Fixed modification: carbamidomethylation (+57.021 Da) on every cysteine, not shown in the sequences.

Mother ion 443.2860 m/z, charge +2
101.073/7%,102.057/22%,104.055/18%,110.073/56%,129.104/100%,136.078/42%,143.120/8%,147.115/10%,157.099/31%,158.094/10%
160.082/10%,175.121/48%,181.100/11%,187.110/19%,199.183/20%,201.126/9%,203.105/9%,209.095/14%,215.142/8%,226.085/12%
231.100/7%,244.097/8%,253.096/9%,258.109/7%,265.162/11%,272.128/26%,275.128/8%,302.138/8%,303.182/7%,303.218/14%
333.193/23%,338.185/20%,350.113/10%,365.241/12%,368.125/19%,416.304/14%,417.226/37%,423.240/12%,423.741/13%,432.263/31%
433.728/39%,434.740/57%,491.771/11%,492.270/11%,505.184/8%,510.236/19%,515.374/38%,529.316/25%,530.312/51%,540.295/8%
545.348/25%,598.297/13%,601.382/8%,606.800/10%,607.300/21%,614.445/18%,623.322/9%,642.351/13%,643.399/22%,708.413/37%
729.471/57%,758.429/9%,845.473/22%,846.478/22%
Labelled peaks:
m/z 147.12: y1
m/z 303.22: y2
m/z 416.30: y3
m/z 515.37: y4
m/z 614.45: y5
m/z 729.47: y6
m/z 365.24: y6 2+
m/z 157.10: b2
m/z 272.13: b3
m/z 129.10: a2
Shortlist:
1. GVDVVIRK (confidence 0.99)
Modifications: none
Elemental formula: C39H72N12O11
Calculated mass: 884.5444 Da
Precursor error: +14.8 ppm
Explained intensity: 24%
Cleavages seen: 6 of 7
Protein match: Ribosome biogenesis GTPase YqeH (yqeH, A0AAW9JXT8)
Observed mass: 884.557 Da
Residues whose order the peaks leave open: G1-V2
Likely also present: QDILNQR/2 at m/z 443.75, with y1 175.12, b2 244.10, y2 303.18, y3 417.23, y4 530.31, y5 643.40, y6 758.43

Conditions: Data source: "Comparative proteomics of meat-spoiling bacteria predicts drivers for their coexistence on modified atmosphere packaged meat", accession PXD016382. Digest: trypsin. MS2 spectra: HCD, acquired on Q Exactive HF-X.